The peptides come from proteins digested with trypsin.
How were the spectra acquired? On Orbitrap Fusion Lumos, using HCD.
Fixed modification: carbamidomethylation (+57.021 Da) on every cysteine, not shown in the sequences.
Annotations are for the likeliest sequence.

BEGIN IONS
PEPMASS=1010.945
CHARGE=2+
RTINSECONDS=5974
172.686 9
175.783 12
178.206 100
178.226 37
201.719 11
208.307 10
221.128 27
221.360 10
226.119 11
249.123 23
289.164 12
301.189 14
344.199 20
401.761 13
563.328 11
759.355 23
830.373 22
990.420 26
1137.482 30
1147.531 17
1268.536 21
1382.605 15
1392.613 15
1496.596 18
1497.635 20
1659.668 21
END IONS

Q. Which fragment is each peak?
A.
289.164,y3 +GGR
759.355,y7
990.420,y9 +CA
1137.482,y10 +F
1268.536,y11 +M
1496.596,y13 +NN
1659.668,y14 +Y
249.123,b2 +FT
344.199,b3-H2O
221.128,a2

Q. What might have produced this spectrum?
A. FTIYNNMFCAGFHEGGR
Reliability: 99%

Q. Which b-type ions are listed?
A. b2.

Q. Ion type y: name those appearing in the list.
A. y3, y7, y9, y10, y11, y13 and y14.